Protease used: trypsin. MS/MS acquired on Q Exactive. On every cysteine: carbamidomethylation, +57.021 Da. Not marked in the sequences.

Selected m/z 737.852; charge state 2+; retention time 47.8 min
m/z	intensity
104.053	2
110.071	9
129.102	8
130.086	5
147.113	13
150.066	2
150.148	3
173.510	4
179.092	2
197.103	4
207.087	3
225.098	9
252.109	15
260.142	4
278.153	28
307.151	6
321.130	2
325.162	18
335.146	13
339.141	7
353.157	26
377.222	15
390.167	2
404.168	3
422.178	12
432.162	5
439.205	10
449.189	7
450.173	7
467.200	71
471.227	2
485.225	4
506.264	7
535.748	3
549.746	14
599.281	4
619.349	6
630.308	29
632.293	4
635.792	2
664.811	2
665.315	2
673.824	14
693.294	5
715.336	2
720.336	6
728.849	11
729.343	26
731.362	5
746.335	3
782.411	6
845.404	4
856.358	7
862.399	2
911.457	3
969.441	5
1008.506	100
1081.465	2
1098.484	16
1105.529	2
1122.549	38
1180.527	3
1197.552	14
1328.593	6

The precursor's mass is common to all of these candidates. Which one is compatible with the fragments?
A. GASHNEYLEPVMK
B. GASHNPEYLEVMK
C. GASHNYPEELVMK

Answer B: GASHNPEYLEVMK.

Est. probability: 99%
Fragment assignments: 1008.506 is y8, 467.200 is b5, 1122.549 is y9, 630.308 is y10++, 278.153 is y2, 353.157 is b4, 729.343 is parent-NH3++, 325.162 is a4, 1098.484 is b10, 252.109 is int(HN), 377.222 is y3, 673.824 is y11++, 549.746 is b10++, 1197.552 is b11, 335.146 is b4-H2O, 147.113 is y1, 728.849 is parent-H2O++, 439.205 is a5, 110.071 is H immonium, 225.098 is int(SH), 129.102 is y1-H2O, 449.189 is b5-H2O, 450.173 is b5-NH3, 506.264 is y4, 339.141 is int(SHN), 856.358 is b8, 782.411 is y6, 619.349 is y5, 1328.593 is b12, 130.086 is y1-NH3, 731.362 is int(PEYLEV), 969.441 is b9, 693.294 is b7, 599.281 is b11++, 632.293 is int(PEYLE), 485.225 is b9++, 260.142 is y2-H2O, 197.103 is int(SH-CO), 911.457 is y7, 207.087 is int(SH-H2O), 1180.527 is b11-NH3, 104.053 is M immonium, 321.130 is int(SHN-H2O), 1081.465 is b10-NH3, 1105.529 is y9-NH3, 390.167 is int(PEY), 665.315 is y11-NH3++